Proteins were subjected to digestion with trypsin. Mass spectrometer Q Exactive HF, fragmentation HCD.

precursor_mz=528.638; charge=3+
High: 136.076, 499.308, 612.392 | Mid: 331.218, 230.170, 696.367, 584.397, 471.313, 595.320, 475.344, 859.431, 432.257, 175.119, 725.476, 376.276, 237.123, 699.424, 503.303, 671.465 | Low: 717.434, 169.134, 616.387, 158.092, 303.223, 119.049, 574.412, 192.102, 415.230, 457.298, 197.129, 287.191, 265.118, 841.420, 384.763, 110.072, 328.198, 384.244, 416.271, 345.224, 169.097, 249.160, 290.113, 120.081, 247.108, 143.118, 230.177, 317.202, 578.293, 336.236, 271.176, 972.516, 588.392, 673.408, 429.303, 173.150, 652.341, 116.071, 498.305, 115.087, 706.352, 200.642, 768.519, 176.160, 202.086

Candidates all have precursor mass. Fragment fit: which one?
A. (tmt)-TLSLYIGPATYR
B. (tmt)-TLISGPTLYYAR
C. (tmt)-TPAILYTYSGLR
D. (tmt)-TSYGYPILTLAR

Select C ((tmt)-TPAILYTYSGLR). Matched b and y ions: 2 for A, 2 for B, 11 for C and 3 for D.

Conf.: 0.99
What each peak is:
mz,ion
136.076,imm(Y)
158.092,y1-NH3
169.097,internal PA
175.119,y1
230.170,tag ion
237.123,internal YT-CO
247.108,internal YT-H2O
265.118,internal YT
271.176,y2-NH3
303.223,a1
328.198,y3-NH3
331.218,b1
345.224,y3
415.230,y4-NH3
432.257,y4
471.313,a3
499.308,b3
578.293,y5-NH3
584.397,a4
595.320,y5
612.392,b4
696.367,y6
725.476,b5
841.420,y7-H2O
859.431,y7
972.516,y8